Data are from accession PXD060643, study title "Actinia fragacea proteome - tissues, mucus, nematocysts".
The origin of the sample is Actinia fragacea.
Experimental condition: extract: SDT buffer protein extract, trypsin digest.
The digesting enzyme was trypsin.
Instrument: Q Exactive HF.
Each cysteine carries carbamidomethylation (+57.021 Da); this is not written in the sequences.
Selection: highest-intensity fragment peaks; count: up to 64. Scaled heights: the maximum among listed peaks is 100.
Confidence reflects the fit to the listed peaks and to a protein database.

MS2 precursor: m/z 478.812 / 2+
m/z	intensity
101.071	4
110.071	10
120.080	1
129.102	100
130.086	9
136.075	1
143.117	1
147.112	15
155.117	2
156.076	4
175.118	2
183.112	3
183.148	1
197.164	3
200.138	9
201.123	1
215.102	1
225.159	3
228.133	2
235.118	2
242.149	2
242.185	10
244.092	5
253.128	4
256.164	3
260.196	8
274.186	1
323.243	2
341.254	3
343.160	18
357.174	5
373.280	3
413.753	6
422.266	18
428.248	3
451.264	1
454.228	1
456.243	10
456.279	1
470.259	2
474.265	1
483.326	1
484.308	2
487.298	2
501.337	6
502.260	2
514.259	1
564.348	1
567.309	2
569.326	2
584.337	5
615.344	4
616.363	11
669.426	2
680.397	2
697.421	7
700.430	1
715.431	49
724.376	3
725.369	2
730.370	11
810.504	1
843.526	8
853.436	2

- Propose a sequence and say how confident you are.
  LKVDQIIK - 99%

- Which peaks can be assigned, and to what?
  101.071 = immonium Q | 129.102 = y1-H2O | 130.086 = y1-NH3 | 147.112 = y1 | 215.102 = VD internal | 225.159 = b2-NH3 | 242.149 = QI internal | 242.185 = b2 | 244.092 = DQ internal | 260.196 = y2 | 323.243 = b3-H2O | 341.254 = b3 | 343.160 = VDQ internal | 357.174 = DQI internal | 373.280 = y3 | 413.753 = y7-NH3^2 | 422.266 = y7^2 | 456.243 = VDQI internal | 456.279 = b4 | 470.259 = DQII internal | 483.326 = y4-H2O | 484.308 = y4-NH3 | 501.337 = y4 | 567.309 = b5-NH3 | 584.337 = b5 | 616.363 = y5 | 669.426 = a6 | 680.397 = b6-NH3 | 697.421 = b6 | 715.431 = y6 | 810.504 = b7 | 843.526 = y7

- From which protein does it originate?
  Acidic mammalian chitinase-like (LOC116307680, A0A6P8J1N3, Actinia tenebrosa), residues 341 to 348.

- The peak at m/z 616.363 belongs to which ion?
  The identity of the m/z 616.363 peak is y5: the last 5 residues (DQIIK), charge 1+.

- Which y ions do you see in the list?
  y1, y2, y3, y4, y5, y6 and y7.

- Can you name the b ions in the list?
  b2, b3, b4, b5, b6 and b7.